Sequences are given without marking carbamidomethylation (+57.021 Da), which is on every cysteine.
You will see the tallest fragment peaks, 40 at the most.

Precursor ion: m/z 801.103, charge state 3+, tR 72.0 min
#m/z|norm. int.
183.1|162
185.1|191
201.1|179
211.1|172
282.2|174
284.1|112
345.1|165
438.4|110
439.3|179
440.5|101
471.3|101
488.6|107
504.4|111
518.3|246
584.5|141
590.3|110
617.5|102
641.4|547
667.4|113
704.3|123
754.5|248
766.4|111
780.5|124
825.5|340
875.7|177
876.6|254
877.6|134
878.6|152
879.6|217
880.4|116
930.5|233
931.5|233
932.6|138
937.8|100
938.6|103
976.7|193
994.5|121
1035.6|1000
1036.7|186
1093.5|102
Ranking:
* GIAYVEFVDVSSVPLAIGLTGQR[+10.0083] [99%]
Molecular formula: C103[13C]6H175N23[15N]4O33; Bonds covered: 13 of 22; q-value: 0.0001; Protein match: RNA-binding protein 39 (RBM39, Q14498); Taxon: Homo sapiens
Fragment assignments: 185.1 is y1, 471.3 is y4, 584.5 is y5, 641.4 is y6, 754.5 is y7, 825.5 is y8, 938.6 is y9, 1035.6 is y10, 518.3 is y10²⁺, 504.4 is b5, 780.5 is b7, 879.6 is b8, 994.5 is b9, 1093.5 is b10, 880.4 is b8 isotope, 1036.7 is y10 isotope

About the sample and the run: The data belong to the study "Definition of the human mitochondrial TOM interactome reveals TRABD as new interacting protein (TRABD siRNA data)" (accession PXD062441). The sample material stems from Homo sapiens. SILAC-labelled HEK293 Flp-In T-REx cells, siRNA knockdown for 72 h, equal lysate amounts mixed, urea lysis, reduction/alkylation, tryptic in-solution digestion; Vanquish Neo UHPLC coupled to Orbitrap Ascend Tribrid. Sample details: strain: HEK293 Flp-In T-REx; material: whole cell lysate; medium: SILAC DMEM high glucose with 10% dialyzed FBS; time: 72 h after siRNA transfection; silac mix: TRABD siRNA versus non-targeting siRNA. Enzyme: trypsin. How were the spectra acquired? On Orbitrap Ascend, using HCD. Fragment tolerance: 0.5 m/z.